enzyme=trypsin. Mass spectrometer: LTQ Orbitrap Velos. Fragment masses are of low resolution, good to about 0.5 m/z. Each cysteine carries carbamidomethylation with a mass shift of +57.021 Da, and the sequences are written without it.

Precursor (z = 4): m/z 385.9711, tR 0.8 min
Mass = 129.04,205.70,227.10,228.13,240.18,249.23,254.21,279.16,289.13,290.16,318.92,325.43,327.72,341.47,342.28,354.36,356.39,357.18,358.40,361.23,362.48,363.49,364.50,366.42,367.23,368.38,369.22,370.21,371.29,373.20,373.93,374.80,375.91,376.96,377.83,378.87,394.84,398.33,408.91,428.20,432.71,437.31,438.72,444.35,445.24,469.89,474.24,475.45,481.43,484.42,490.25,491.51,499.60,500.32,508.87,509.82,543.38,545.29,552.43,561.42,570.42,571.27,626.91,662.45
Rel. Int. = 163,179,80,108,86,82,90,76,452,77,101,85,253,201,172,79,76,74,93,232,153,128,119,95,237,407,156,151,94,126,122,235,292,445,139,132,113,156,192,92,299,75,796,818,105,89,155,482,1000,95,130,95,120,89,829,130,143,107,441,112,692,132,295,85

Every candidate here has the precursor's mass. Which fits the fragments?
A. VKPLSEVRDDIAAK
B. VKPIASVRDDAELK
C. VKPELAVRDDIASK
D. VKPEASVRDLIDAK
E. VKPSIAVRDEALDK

Option A. The b and y ions that match come to 16 for A, 9 for B, 7 for C, 11 for D and 7 for E.

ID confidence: 0.99
Fragment assignments: 289.13 -> y3, 394.84 -> y7(2+), 444.35 -> y8(2+), 508.87 -> y9(2+), 552.43 -> y10(2+), 438.72 -> y12(3+), 481.43 -> y13(3+), 228.13 -> b2, 327.72 -> b6(2+), 570.42 -> b10(2+), 626.91 -> b11(2+), 662.45 -> b12(2+)